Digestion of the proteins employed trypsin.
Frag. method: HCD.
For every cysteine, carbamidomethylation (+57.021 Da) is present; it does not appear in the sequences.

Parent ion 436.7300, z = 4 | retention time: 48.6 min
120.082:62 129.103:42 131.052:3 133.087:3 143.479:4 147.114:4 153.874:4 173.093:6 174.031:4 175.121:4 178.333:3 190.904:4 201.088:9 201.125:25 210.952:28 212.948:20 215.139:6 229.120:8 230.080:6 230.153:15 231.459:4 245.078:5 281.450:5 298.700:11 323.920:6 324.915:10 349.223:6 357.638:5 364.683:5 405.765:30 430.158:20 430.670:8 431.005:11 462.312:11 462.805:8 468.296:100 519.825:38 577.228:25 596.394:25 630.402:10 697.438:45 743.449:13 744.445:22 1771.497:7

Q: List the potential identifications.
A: AEDNFEDIITKPPVR
How sure: 0.99
Other possibilities: none in contention

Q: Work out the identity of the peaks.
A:
- 120.082: imm F
- 173.093: a2
- 175.121: y1
- 201.088: b2
- 201.125: internal DI-CO
- 215.139: internal IT
- 229.120: internal DI
- 230.080: internal DN
- 230.153: internal TK
- 245.078: internal ED
- 298.700: y5++
- 349.223: y6++
- 405.765: y7++
- 430.158: b4
- 462.312: y8++
- 468.296: y4
- 519.825: y9++
- 577.228: b5
- 596.394: y5
- 697.438: y6

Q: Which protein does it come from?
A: Cytoplasmic dynein 1 light intermediate chain 1 (DYNC1LI1, Q9Y6G9), residues 345 to 359.

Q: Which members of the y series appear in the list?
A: y1, y4, y5, y6, y7, y8 and y9.